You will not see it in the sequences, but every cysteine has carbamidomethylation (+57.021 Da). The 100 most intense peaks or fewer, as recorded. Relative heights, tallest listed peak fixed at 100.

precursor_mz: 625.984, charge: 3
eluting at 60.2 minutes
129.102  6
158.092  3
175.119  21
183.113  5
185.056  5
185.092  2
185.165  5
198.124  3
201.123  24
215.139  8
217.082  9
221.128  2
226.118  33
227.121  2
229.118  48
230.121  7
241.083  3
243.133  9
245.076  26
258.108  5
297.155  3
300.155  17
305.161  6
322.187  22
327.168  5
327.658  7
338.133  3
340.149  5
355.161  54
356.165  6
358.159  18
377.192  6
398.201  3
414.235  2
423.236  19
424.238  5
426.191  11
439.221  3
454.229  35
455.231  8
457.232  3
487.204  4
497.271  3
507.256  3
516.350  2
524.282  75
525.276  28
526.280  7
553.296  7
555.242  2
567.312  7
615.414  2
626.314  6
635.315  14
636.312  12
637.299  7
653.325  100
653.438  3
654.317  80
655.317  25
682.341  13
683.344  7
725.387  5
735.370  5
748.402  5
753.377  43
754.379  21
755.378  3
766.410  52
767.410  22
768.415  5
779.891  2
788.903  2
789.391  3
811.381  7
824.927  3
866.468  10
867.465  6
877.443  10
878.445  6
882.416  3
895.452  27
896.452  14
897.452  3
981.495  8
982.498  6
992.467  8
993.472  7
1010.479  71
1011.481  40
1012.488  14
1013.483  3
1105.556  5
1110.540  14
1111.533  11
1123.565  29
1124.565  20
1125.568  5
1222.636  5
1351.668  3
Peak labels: 175.119 = y1 +R, 322.187 = y2 +F, 423.236 = y3 +T, 524.282 = y4 +T, 653.325 = y5 +E, 327.168 = y5^2, 766.410 = y6 +L, 895.452 = y7 +E, 1010.479 = y8 +D, 1123.565 = y9 +I, 1222.636 = y10 +V, 1351.668 = y11 +E, 788.903 = y13^2 +PQ, 229.118 = b2 +VE, 300.155 = b3 +A, 654.317 = b6 +PQE, 753.377 = b7 +V, 866.468 = b8 +I, 981.495 = b9 +D, 1110.540 = b10 +E, 158.092 = y1-NH3, 305.161 = y2-NH3, 635.315 = y5-H2O, 748.402 = y6-H2O, 877.443 = y7-H2O, 439.221 = y7-H2O^2, 992.467 = y8-H2O, 1105.556 = y9-H2O, 779.891 = y13-H2O^2, 507.256 = b5-H2O, 735.370 = b7-H2O, 201.123 = a2, 626.314 = a6, 725.387 = a7, 198.124 = int. PQ-CO, 215.139 = int. EL-CO, 217.082 = int. DE-CO, 226.118 = int. PQ, 243.133 = int. EL, 245.076 = int. DE, 258.108 = int. QE, 297.155 = int. APQ, 340.149 = int. IDE-H2O, 355.161 = int. PQE, 358.159 = int. IDE, 454.229 = int. PQEV, 457.232 = int. EVID, 487.204 = int. DELE, 567.312 = int. PQEVI, 682.341 = int. PQEVID, 227.121 = int. PQ 13C, 230.121 = b2 13C, 356.165 = int. PQE 13C, 424.238 = y3 13C, 455.231 = int. PQEV 13C, 636.312 = y5-H2O 13C, 655.317 = b6 13C, 683.344 = int. PQEVID 13C, 754.379 = b7 13C, 755.378 = b7 13C2, 767.410 = y6 13C, 768.415 = y6 13C2, 867.465 = b8 13C, 878.445 = y7-H2O 13C, 896.452 = y7 13C, 897.452 = y7 13C2, 982.498 = b9 13C, 993.472 = y8-H2O 13C, 1011.481 = y8 13C, 1012.488 = y8 13C2, 1013.483 = y8 13C3, 1124.565 = y9 13C, 1125.568 = y9 13C2
Best match: VEAPQEVIDELETTFR, almost certain, 99%
Formula: C82H130N20O30; Calculated monoisotopic mass: 1874.9262 Da; Explained intensity: 89%; Bond coverage: 13 of 15; Neutral mass: 1874.930 Da; Peptide ends: one end was not made by the enzyme

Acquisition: Experimental condition: method: data-dependent acquisition. Digestion: trypsin. The method of fragmentation was HCD.